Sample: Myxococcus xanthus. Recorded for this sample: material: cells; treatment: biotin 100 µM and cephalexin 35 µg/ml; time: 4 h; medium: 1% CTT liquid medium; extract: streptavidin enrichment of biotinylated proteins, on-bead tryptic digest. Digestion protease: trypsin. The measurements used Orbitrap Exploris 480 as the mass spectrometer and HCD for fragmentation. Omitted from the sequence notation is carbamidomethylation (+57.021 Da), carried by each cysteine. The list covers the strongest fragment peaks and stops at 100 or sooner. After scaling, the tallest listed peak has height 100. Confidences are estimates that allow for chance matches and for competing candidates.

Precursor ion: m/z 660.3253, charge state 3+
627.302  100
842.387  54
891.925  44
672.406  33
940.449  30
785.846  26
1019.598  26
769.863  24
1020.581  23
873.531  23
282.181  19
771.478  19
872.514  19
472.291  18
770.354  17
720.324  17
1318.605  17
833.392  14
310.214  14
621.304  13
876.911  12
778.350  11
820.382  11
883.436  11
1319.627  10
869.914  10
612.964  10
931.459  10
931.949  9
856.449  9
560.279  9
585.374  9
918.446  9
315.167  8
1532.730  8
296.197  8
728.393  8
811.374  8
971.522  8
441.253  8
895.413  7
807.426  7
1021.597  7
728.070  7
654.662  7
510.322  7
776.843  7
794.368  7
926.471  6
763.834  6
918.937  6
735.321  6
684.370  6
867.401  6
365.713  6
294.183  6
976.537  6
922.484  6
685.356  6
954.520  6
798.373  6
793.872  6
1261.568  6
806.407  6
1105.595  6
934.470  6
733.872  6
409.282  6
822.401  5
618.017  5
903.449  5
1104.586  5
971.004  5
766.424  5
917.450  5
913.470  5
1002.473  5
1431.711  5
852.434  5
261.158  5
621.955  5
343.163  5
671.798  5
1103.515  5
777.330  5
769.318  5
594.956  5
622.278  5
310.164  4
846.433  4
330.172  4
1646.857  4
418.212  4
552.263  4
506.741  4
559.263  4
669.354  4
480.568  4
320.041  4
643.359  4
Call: none found